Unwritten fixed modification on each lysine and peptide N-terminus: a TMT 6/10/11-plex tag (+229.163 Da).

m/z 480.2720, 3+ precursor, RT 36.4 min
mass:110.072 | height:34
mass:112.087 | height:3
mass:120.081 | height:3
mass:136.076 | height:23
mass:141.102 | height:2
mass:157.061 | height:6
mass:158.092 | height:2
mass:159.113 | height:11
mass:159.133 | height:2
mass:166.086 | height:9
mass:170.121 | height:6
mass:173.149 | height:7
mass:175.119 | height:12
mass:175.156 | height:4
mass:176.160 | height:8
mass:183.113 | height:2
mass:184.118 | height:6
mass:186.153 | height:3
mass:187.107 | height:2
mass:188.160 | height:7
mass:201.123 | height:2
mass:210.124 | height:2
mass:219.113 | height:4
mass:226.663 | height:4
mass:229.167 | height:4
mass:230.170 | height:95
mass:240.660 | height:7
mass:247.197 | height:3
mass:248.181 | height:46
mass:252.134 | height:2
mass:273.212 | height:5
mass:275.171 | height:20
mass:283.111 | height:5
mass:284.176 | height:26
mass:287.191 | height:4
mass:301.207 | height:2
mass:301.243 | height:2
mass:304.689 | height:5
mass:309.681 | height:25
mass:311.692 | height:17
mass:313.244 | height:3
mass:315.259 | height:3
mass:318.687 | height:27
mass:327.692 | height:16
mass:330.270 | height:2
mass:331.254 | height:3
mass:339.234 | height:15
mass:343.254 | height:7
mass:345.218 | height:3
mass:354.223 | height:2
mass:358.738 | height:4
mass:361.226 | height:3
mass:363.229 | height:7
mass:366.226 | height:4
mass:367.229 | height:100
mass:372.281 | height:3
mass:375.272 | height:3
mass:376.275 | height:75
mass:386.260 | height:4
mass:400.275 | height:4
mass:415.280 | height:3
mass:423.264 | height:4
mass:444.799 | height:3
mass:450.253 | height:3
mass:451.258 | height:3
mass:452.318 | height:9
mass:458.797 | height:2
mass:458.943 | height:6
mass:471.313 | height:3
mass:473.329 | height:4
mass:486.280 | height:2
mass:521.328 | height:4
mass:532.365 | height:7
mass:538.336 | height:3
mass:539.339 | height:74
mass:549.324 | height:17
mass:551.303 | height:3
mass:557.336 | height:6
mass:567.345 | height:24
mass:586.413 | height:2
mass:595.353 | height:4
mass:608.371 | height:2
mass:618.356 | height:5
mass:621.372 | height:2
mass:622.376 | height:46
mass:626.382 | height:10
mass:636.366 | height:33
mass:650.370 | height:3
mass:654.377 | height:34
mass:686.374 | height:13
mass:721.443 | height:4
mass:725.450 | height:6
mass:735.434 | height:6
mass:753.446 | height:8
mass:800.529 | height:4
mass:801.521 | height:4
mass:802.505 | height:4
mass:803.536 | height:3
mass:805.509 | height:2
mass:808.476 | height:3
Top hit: HISSVM(+15.99)YK
How sure: 0.99
Molecular formula: C59[13C]8H109N13[15N]2O17S
Calculated monoisotopic mass: 1437.8056 Da
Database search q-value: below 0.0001
Organism: Equus caballus
Order taken from the database: none
Peak annotations: 110.072 (Imm-H); 136.076 (Imm-Y); 159.113 (int. SV-CO); 183.113 (int. IS-H2O); 184.118 (b1^2); 187.107 (int. SV); 201.123 (int. IS); 230.170 (tag ion); 240.660 (b2^2); 275.171 (b3-H2O^2); 284.176 (b3^2); 318.687 (b4-H2O^2); 327.692 (b4^2); 339.234 (a1); 367.229 (b1); 376.275 (y1); 452.318 (a2); 458.943 (precursor-CH4SO^3); 521.328 (y2-H2O); 539.339 (y2); 567.345 (b3); 622.376 (y3-CH4SO); 626.382 (a4); 636.366 (b4-H2O); 654.377 (b4); 686.374 (y3); 721.443 (y4-CH4SO); 725.450 (a5); 735.434 (b5-H2O); 753.446 (b5); 808.476 (y5-CH4SO)

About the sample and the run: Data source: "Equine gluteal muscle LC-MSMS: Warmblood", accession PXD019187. organism=Equus caballus. Experimental condition: strain: Warmblood; material: gluteus medius muscle; mixed groups: myofibrillar myopathy and control horses in one TMT10 set; extract: RIPA buffer protein extract, tryptic peptides. Protein digestion was performed with trypsin. The peptides were measured on Q Exactive HF.